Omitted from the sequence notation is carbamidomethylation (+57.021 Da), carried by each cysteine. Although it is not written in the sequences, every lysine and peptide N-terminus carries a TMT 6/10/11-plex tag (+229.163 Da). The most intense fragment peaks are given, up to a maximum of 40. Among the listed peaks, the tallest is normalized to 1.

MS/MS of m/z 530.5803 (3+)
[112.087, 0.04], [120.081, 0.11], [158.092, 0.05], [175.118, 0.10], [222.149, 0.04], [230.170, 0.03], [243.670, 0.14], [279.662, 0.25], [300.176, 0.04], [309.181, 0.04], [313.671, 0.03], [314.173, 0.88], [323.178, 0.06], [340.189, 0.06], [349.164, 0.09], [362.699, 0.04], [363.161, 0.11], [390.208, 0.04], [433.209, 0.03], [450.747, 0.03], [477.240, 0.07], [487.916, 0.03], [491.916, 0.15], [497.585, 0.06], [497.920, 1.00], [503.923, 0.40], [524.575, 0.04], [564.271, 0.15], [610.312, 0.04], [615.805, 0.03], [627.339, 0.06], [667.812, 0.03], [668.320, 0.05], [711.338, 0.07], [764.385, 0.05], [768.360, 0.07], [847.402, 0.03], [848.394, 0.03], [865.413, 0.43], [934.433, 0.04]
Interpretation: GRDS[+79.9663]PGFSSAGSR
Reliability: 0.99
Elemental formula: C59[13C]4H102N20[15N]O25P; Theoretical neutral mass: 1588.7198 Da; Matched intensity: 74%; Protein match: Ataxin 2-like (atxn2l, F1QA42); Observed mass: 1588.719 Da; Order not shown by the fragments: G1-R2, A10-S12
Identified fragments: 175.118 -> y1, 390.208 -> y4, 477.240 -> y5, 564.271 -> y6, 711.338 -> y7, 768.360 -> y8, 865.413 -> y9, 433.209 -> y9++, 222.149 -> b2++, 279.662 -> b3++, 363.161 -> b4++, 158.092 -> y1-NH3, 847.402 -> y9-H2O, 848.394 -> y9-NH3, 934.433 -> y10-H3PO4, 627.339 -> b4-H3PO4, 314.173 -> b4-H3PO4++, 362.699 -> b5-H3PO4++, 615.805 -> b11-H3PO4++, 497.920 -> precursor-H3PO4+++, 524.575 -> precursor-H2O+++, 112.087 -> immonium R-NH3, 120.081 -> immonium F, 230.170 -> intact tag

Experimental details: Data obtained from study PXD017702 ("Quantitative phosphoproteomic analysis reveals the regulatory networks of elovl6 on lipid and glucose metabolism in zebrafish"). Biological source: Danio rerio. Conditions of this sample: material: liver; extract: IMAC phosphopeptide enrichment; tmt mix: wild type and elovl6 knockout livers. The peptides come from proteins digested with trypsin. The fragmentation method was HCD, and the measurements were made on Q Exactive Plus.